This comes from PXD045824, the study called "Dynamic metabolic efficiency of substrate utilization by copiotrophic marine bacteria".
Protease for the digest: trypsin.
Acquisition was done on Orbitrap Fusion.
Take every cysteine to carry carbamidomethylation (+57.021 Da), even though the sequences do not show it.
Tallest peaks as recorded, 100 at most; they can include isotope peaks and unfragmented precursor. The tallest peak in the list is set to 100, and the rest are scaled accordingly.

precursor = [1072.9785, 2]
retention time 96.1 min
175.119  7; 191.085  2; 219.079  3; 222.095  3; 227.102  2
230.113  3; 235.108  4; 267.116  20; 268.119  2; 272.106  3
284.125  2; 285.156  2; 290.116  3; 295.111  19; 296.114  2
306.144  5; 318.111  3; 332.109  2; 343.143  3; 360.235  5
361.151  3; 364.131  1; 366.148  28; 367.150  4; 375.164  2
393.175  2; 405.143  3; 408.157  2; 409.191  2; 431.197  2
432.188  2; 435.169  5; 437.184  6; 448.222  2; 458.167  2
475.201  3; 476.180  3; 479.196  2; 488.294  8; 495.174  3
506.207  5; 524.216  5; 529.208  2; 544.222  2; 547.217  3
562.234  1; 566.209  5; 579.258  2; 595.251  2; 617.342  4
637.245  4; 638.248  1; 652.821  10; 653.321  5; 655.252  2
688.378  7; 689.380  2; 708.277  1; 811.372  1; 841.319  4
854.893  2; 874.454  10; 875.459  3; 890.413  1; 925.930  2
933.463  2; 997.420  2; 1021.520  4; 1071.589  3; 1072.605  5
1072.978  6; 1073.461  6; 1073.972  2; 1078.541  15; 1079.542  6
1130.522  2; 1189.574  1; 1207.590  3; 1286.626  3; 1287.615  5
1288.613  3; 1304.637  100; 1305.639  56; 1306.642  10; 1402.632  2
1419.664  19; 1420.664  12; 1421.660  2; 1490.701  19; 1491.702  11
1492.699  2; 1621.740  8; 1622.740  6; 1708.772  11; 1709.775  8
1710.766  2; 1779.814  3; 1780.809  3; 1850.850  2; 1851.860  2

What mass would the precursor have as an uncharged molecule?
That works out to 2143.942 Da: (m/z − 1.00728) × 2.

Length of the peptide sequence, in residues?
Residue count: 19.

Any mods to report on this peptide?
No modifications to list.

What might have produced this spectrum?
MYAASMADPEGFWAEQGKR, 99%

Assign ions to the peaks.
175.119 y1 | 191.085 int. SM-CO | 219.079 int. SM | 227.102 int. PE | 230.113 int. AAS | 235.108 int. YA | 267.116 a2 | 268.119 a2 iso1 | 272.106 int. ASM-H2O | 284.125 int. ADP | 290.116 int. ASM | 295.111 b2 | 296.114 b2 iso1 | 306.144 int. YAA | 318.111 int. MAD | 360.235 y3 | 361.151 int. AASM | 366.148 b3 | 367.150 b3 iso1 | 393.175 int. YAAS | 405.143 int. SMAD | 409.191 a4 | 437.184 b4 | 488.294 y4 | 506.207 b5-H2O | 524.216 b5 | 617.342 y5 | 637.245 b6-H2O | 638.248 b6-H2O iso1 | 652.821 y11 2+ | 653.321 y11 2+ iso1 | 655.252 b6 | 688.378 y6 | 689.380 y6 iso1 | 708.277 b7-H2O | 811.372 y14 2+ | 841.319 b8 | 854.893 y15 2+ | 874.454 y7 | 875.459 y7 iso1 | 890.413 y16 2+ | 925.930 y17 2+ | 1021.520 y8 | 1072.978 p 2+ | 1078.541 y9 | 1079.542 y9 iso1 | 1189.574 y10-H2O | 1207.590 y10 | 1286.626 y11-H2O | 1287.615 y11-NH3 | 1288.613 y11-NH3 iso1 | 1304.637 y11 | 1305.639 y11 iso1 | 1306.642 y11 iso2 | 1402.632 y12-NH3 | 1419.664 y12 | 1420.664 y12 iso1 | 1421.660 y12 iso2 | 1490.701 y13 | 1491.702 y13 iso1 | 1492.699 y13 iso2 | 1621.740 y14 | 1622.740 y14 iso1 | 1708.772 y15 | 1709.775 y15 iso1 | 1710.766 y15 iso2 | 1779.814 y16 | 1780.809 y16 iso1 | 1850.850 y17 | 1851.860 y17 iso1

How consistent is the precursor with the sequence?
We calculate m/z 1072.9800, so the error is -1.4 ppm.

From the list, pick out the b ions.
b2, b3, b4, b5, b6 and b8.

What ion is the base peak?
Identity of m/z 1304.637: y11 - the last 11 residues (PEGFWAEQGKR), charge 1+.

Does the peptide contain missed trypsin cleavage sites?
The count is 1, after K18.